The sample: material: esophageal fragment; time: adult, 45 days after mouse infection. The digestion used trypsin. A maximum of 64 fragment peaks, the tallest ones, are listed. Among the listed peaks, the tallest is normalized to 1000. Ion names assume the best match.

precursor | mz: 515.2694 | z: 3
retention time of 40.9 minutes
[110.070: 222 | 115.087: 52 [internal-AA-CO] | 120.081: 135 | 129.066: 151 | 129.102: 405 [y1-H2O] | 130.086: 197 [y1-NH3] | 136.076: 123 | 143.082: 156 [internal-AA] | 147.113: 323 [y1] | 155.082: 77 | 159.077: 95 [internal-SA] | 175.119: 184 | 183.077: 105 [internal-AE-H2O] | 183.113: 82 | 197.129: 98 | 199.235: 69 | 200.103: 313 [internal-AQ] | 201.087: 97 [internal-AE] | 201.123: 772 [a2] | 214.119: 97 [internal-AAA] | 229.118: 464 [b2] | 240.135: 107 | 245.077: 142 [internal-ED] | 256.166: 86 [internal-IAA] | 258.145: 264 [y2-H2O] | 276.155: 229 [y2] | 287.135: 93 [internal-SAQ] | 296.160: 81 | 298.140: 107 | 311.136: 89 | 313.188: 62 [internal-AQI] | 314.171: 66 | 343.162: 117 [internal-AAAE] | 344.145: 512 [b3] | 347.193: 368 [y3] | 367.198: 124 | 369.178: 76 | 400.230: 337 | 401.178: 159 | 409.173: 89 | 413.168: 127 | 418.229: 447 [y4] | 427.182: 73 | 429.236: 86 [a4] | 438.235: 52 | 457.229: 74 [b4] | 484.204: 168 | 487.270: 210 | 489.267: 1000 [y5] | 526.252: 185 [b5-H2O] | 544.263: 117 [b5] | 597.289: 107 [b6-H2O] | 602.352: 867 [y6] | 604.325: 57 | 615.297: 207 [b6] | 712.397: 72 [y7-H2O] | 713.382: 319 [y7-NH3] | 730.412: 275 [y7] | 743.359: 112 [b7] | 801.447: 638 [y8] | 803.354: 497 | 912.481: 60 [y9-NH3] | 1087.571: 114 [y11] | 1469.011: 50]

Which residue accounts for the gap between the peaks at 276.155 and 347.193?
The two peaks differ by 71.038; this matches alanine (A), residue mass 71.037.

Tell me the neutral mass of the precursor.
1542.786 Da; that is (m/z − 1.00728) times 3.

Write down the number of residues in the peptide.
Its length is 15 residues.

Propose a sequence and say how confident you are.
VEDISAQAQIAAAEK
Confidence: firm

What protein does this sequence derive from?
Putative nascent polypeptide associated complex alpha subunit (Nac alpha) (G4VGM8), residues 112 to 126.

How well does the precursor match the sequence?
The mass error is -1.7 ppm, as the calculated m/z is 515.2703.